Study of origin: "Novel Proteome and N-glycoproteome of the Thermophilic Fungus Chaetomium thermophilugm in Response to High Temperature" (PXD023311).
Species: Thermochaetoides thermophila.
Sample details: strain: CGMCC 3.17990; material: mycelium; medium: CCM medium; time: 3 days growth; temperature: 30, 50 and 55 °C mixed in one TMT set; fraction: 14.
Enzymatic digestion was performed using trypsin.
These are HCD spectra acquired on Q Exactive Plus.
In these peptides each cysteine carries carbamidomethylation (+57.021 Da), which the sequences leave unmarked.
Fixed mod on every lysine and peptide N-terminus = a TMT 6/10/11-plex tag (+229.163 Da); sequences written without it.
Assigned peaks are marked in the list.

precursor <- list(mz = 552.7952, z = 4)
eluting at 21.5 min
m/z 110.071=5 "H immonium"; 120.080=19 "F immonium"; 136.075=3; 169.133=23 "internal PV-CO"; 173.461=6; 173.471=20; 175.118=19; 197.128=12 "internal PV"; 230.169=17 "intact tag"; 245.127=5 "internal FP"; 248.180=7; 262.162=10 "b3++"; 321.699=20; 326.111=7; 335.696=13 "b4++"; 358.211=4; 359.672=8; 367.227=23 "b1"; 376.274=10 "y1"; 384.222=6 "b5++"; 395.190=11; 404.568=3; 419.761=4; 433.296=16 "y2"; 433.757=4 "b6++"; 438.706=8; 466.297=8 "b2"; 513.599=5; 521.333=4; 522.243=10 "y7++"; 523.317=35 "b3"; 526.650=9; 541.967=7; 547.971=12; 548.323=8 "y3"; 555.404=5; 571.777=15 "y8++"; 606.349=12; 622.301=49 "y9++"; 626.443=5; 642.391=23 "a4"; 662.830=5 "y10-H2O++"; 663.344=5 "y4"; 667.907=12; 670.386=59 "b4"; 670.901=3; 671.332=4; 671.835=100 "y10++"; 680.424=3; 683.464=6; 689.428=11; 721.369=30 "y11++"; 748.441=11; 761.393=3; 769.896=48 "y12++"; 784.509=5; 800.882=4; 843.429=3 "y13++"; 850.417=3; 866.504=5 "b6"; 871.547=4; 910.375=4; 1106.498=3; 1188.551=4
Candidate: HVGFPVVTVTEQDDGK and a sodium ion in place of a proton (+21.982 Da), position not fixed by the fragments
Match probability: 90%
Other contenders: none
Taxon: Chaetomium thermophilum